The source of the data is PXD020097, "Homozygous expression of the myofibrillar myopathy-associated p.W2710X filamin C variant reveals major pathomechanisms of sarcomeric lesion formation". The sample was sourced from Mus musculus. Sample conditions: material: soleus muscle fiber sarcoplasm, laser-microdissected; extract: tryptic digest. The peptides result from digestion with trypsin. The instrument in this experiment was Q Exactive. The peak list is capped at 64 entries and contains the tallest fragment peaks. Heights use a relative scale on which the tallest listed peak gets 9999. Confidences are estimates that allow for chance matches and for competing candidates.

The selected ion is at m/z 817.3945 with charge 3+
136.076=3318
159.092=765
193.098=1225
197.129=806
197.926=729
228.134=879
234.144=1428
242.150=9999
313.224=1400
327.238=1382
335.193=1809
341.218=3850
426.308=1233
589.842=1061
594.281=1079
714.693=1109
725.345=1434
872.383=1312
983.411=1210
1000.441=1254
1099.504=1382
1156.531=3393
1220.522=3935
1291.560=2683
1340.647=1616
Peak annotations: 234.14 y(2), 335.19 y(3), 725.35 y(6), 872.38 y(7), 1000.44 y(8), 1220.52 y(10), 1291.56 y(11), 242.15 b(3), 341.22 b(4), 159.09 y(3)-H2O²⁺, 594.28 y(5)-NH3, 983.41 y(8)-NH3, 1099.50 y(9)-CH4SO, 1156.53 y(10)-CH4SO, 1340.65 y(12)-CH4SO, 313.22 a(4), 136.08 Imm-Y
Peptide: GALVLGYEGWLAGYQM[Oxidation]NFETSK
Estimated confidence: strong
Close rivals: none in contention
Theoretical neutral mass: 2449.1624 Da | Precursor neutral mass: 2449.162 Da | Residues the ladder does not order: G1-L3, L5-L11, G13-Y14, N17-E19, S21-K22